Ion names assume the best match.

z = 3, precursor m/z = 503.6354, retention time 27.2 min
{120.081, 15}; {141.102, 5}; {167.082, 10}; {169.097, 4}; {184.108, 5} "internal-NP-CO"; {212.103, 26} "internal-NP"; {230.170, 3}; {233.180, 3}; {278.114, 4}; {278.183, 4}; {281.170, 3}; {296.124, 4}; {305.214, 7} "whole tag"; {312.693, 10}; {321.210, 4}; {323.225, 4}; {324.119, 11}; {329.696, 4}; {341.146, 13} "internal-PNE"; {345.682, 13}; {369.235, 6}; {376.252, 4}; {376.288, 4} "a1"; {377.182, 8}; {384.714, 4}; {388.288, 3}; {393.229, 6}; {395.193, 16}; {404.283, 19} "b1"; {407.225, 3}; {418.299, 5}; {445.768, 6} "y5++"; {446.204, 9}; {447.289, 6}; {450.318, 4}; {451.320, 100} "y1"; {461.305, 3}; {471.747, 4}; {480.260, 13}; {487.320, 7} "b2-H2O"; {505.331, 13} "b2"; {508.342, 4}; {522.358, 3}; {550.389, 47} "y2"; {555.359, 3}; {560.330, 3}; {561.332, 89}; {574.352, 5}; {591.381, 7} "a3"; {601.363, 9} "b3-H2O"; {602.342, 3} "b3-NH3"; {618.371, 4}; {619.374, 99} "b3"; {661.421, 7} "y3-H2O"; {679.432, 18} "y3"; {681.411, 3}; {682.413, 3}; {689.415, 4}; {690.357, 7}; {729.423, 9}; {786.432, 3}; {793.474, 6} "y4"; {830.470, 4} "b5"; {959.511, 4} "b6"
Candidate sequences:
* (tmtpro)-VTNPNEVK(tmtpro) (99%)
Formula: C54[13C]14H115N13[15N]4O20
Precursor error: -0.8 ppm
Intensity explained: 55%
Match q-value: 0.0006
Protein: Regulator of G-protein signaling 9 (Rgs9, O54828)
Position in protein: 208-215
Measured neutral mass: 1507.884 Da
Order taken from the database: none

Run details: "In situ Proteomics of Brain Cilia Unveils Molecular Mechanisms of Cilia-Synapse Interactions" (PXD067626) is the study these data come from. The sample originates from Mus musculus. Sample details: extract: streptavidin-enriched biotinylated proteins; fraction: fraction 6. For digestion, trypsin was used. The data were collected using HCD fragmentation.